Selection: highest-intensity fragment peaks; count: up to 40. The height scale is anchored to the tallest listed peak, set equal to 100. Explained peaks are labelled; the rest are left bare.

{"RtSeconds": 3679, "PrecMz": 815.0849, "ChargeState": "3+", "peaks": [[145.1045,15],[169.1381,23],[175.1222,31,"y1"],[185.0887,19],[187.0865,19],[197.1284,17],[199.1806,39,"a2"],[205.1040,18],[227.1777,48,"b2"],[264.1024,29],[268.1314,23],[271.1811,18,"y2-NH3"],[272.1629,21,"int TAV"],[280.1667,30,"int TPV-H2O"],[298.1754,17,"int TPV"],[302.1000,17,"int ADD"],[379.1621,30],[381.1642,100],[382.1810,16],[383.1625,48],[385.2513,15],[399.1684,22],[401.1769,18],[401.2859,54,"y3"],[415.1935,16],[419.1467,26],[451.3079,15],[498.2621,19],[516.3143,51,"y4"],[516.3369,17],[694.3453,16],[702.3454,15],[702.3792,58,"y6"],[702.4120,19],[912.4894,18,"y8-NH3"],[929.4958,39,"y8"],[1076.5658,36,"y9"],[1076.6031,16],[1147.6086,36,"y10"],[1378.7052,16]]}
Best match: LLTAVSPSTPVTEAFNLADDILR [90%]
PTMs: none
Calculated mass: 2442.3006 Da
Explained intensity: 47%
Bond coverage: 8 of 22
Precursor neutral mass: 2442.233 Da
Order not fixed by the main ion series: T3-E13, N16-L17, A18-D19

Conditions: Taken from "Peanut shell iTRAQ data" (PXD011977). The sample material stems from Arachis hypogaea. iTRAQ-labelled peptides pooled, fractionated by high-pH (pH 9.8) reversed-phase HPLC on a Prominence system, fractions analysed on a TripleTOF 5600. Sample details: run type: fraction series; material: shell; extract: high-pH reversed-phase peptide fraction; itraq channels: mixed treatment conditions. The digestion used trypsin. The instrument in this experiment was TripleTOF 5600.